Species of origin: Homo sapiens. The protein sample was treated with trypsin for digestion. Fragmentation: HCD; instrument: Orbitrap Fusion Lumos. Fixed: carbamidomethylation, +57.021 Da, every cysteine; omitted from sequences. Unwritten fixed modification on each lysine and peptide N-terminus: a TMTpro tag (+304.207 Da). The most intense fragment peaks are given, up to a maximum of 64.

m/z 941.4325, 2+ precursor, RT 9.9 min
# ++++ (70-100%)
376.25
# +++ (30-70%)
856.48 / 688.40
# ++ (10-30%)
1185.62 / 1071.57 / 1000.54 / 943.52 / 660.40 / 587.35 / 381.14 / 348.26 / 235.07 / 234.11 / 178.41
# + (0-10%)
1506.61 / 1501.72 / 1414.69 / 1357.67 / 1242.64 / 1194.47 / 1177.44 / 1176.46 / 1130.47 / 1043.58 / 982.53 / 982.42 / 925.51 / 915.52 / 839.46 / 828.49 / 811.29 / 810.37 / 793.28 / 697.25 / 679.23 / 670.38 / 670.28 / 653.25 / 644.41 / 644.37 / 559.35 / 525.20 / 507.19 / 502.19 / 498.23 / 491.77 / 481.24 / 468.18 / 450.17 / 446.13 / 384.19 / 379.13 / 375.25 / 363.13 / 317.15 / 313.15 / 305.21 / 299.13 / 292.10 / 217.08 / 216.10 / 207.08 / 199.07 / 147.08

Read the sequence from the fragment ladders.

In neutral form, the 2+ precursor at m/z 941.4325 has a mass of 1880.850 Da.

From the C-terminus, the y series, with water plus one proton (19.018) as its origin:
y1 147.08: +128.06 = Q
y2 234.11: +87.03 = S
y3 381.14: +147.03 = M(+15.99)
y4 468.18: +87.04 = S
y5 525.20: +57.02 = G
y7 697.25: +172.05 = perhaps D + G (order unknown)
y8 811.29: +114.04 = N
y 1194.47: +383.18 = an open gap
y 1506.61: +312.14 = an open gap
Delta mass, final y ion to intact peptide (MH+): 375.25 = A with the terminal +304.21

Beginning at a proton (1.007), read the b ions from the N-terminus:
b1 376.25: +375.24 = A with the terminal +304.21
b3 587.35: +211.10 = perhaps N + P (order unknown)
b4 688.40: +101.05 = T
b6 856.48: +168.08 = perhaps A + P (order unknown)
b7 943.52: +87.04 = S
b8 1000.54: +57.02 = G
b9 1071.57: +71.03 = A
b10 1185.62: +114.05 = N
b11 1242.64: +57.02 = G
b12 1357.67: +115.03 = D
b13 1414.69: +57.02 = G
b14 1501.72: +87.03 = S
From the last b ion to the whole peptide (MH+ - H2O): 362.13 = an open gap

What the steps support is A(211.10 Da)T(168.08 Da)SGANGDGSM[Oxidation]SQ; they leave the rest open.

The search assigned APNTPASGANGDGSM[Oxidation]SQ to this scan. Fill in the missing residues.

211.10: PN, 211.096 by calculation
168.08: PA, 168.090 by calculation
The peptide's calculated mass is 1880.850 Da.

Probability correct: 99%
Identified fragments: y1 at 147.08; int(SM[Oxidation]-CO) at 207.08; y2-H2O at 216.10; y2-NH3 at 217.08; y2 at 234.11; int(SM[Oxidation]) at 235.07; int(GSM[Oxidation]) at 292.10; intact tag at 305.21; int(PNT) at 313.15; y3-CH4SO at 317.15; a1 at 348.26; y3-H2O at 363.13; b1 at 376.25; int(GSM[Oxidation]S) at 379.13; y3 at 381.14; int(NTPA) at 384.19; y4-H2O at 450.17; y4 at 468.18; int(PNTPA) at 481.24; int(PASGAN) at 498.23; y5-H2O at 507.19; y5 at 525.20; a3 at 559.35; b3 at 587.35; a4 at 660.40; b4-H2O at 670.38; y7-H2O at 679.23; b4 at 688.40; y7 at 697.25; y8-H2O at 793.28; y8 at 811.29; a6 at 828.49; b6-NH3 at 839.46; b6 at 856.48; a7 at 915.52; b7-H2O at 925.51; b7 at 943.52; b8-H2O at 982.53; b8 at 1000.54; a9 at 1043.58; b9 at 1071.57; y13-CH4SO at 1130.47; y13-H2O at 1176.46; y13-NH3 at 1177.44; b10 at 1185.62; y13 at 1194.47; b11 at 1242.64; b12 at 1357.67; b13 at 1414.69; b14 at 1501.72; y16 at 1506.61